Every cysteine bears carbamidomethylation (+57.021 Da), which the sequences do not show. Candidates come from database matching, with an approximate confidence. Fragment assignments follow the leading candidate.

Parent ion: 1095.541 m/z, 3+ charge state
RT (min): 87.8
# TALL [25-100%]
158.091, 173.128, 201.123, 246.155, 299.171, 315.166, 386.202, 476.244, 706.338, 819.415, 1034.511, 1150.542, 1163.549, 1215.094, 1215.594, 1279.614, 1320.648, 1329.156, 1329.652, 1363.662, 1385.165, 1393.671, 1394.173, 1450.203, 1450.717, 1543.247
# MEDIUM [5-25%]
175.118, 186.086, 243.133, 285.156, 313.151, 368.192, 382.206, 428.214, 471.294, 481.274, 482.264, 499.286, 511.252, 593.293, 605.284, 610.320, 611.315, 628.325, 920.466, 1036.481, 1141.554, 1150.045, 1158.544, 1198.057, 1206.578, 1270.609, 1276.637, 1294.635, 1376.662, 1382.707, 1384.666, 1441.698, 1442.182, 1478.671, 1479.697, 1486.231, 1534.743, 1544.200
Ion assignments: y1 +R 175.118 | y2 +A 246.155 | y4 +SE(+14.02) 476.244 | y5 +E 605.284 | y23²⁺ 1329.156 | y24²⁺ +E 1393.671 | y25²⁺ +L 1450.203 | b2 +TV 201.123 | b3 +N 315.166 | b4 +A 386.202 | b5 +L 499.286 | b6 +E 628.325 | y1-NH3 158.091 | y23-NH3²⁺ 1320.648 | y24-H2O²⁺ 1384.666 | y24-NH3²⁺ 1385.165 | y25-NH3²⁺ 1441.698 | b4-H2O 368.192 | b5-H2O 481.274 | b5-NH3 482.264 | b6-H2O 610.320 | a2 173.128 | a5 471.294 | int VNA 285.156 | int NAL 299.171 | int NALE 428.214 | y23²⁺+i 1329.652 | y24²⁺+i 1394.173 | y25²⁺+i 1450.717
Assignment: TVNALEIELQAQHSM(+15.99)RNSLENTLAESE(+14.02)AR (very low, 35%)

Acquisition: The proteins were cleaved with trypsin. Analysis was carried out on Orbitrap Fusion Lumos.